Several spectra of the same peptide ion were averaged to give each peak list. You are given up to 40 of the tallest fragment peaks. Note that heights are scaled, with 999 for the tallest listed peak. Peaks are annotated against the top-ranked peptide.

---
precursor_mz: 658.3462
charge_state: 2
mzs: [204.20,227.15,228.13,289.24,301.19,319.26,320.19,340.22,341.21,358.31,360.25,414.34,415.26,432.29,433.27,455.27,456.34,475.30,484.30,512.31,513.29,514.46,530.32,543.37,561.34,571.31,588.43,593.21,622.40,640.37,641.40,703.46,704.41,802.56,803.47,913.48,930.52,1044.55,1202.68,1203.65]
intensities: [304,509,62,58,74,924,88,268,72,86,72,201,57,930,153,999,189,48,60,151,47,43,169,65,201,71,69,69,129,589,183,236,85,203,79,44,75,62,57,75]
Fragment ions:
y7 703.46
y8 802.56
a4 358.31
y7 isotope 704.41
y8 isotope 803.47
y9 930.52
y4 360.25
y6-NH3 571.31
y6 588.43
y10 1044.55
y3 289.24
y12 1202.68
y5 475.30
y9-NH3 913.48
Peptide: IGTNQVDLDAAAK - 0.90
Calculated monoisotopic mass: 1314.6779 Da
Share of listed intensity explained: 16%
From protein: D-3-phosphoglycerate dehydrogenase (serA, P0A9T0)
Order not shown by the fragments: G2-T3, A11-K13

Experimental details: This sample is of Escherichia coli origin. Precursors were fragmented using HCD. MS2 resolution: low (0.5 m/z tolerance).